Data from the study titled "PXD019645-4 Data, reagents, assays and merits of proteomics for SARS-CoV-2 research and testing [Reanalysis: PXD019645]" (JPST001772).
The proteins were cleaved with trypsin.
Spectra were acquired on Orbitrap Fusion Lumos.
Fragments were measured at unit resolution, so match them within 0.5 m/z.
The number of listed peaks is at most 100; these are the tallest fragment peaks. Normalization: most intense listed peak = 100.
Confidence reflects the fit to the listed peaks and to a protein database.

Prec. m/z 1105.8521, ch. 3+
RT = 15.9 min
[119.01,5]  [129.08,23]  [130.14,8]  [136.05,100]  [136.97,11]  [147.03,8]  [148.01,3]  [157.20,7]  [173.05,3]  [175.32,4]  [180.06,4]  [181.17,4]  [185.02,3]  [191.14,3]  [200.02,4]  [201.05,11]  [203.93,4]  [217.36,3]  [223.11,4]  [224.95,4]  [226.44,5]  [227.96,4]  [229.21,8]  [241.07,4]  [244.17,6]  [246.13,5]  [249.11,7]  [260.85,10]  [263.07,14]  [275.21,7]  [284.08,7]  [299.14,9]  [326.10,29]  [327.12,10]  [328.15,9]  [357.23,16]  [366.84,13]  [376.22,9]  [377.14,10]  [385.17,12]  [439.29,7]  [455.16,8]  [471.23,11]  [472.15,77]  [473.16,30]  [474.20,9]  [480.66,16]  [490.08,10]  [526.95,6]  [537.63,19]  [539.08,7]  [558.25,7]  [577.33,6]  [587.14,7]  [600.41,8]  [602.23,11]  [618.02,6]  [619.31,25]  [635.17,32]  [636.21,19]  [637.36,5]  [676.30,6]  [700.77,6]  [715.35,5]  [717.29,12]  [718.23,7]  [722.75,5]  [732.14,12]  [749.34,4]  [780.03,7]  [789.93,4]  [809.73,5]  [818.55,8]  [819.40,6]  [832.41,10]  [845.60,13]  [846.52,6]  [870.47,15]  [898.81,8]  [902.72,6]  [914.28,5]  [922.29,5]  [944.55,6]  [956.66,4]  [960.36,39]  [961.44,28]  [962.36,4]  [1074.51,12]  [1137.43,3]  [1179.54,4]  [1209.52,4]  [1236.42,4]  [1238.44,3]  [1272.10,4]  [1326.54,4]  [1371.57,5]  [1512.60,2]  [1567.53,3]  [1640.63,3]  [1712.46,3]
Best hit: RAEDYPIDLYYLM(+15.99)DLSYSMKDDLENVK
Posterior probability: 0.65
Could also be: RAEDYPIDLYYLMDLSYSM(+15.99)KDDLENVK 0.35
Too few site-determining ions to place the modification firmly.
Neutral mass: 3314.534 Da
Marked peaks (first sequence): y1 147.03, y2 246.13, y5 602.23, y6 717.29, y7 832.41, b3 357.23, b4 472.15, b5 635.17, b6 732.14, b6++ 366.84, b10 1236.42, b12 1512.60, b15++ 944.55, y4-H2O 471.23, y9-NH3 1074.51, b4-NH3 455.16, a1 129.08, a2 200.02, a11 1371.57, b8++ or y8++ 480.66, b8 or y8 960.36, immonium Y 136.05, b4 isotope 473.16, y6 isotope 718.23